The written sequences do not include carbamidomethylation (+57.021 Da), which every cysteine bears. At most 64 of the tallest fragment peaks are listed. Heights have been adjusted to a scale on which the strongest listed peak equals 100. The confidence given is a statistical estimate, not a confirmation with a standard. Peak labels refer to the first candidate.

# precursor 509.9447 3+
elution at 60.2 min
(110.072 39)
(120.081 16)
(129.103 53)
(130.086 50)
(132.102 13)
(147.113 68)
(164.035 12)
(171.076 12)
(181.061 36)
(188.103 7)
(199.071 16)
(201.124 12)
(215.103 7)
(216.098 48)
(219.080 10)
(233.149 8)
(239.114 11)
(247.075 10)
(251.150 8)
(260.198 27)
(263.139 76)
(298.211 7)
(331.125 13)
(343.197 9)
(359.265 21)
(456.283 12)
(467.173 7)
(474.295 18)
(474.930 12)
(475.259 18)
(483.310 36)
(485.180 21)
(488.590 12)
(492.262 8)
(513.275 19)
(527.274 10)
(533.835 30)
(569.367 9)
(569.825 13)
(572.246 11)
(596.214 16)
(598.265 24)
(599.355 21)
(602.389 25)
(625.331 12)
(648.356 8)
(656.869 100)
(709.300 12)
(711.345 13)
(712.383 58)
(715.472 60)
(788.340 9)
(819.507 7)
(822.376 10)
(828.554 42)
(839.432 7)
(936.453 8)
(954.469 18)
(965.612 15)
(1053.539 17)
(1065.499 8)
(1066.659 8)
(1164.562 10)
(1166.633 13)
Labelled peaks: 147.113 y1 +K | 260.198 y2 +I | 359.265 y3 +V | 474.295 y4 +D | 602.389 y5 +K | 715.472 y6 +I | 828.554 y7 +I | 965.612 y8 +H | 483.310 y8 2+ | 1066.659 y9 +T | 533.835 y9 2+ | 599.355 y10 2+ +M | 656.869 y11 2+ +N(+0.98) | 216.098 b2 +SQ | 331.125 b3 +N(+0.98) | 129.103 y1-H2O | 130.086 y1-NH3 | 456.283 y4-H2O | 648.356 y11-NH3 2+ | 712.383 y12-NH3 2+ | 199.071 b2-NH3 | 188.103 a2 | 215.103 internal DV | 219.080 internal N(+0.98)M-CO | 239.114 internal TH | 247.075 internal N(+0.98)M | 251.150 internal HI | 343.197 internal KDV | 485.180 internal N(+0.98)MTH | 110.072 H immonium
Assignment: SQN(+0.98)MTHIIKDVIK - 99%
Mods: deamidation on N3
Chemical formula: C66H114N18O21S
Cleavages seen: 11 of 12
Protein: Collagen alpha-6(VI) chain (COL6A6, A6NMZ7)
Location: 196-208
Organism: Homo sapiens
Measured neutral mass: 1526.812 Da

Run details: Derived from Homo sapiens. Conditions of this sample: material: lung tissue; clinical group: adjacent non-malignant lung tissue; method: nanoLC-MS/MS, Q Exactive Plus, data-dependent, label-free. The technique used to fragment the peptides was HCD.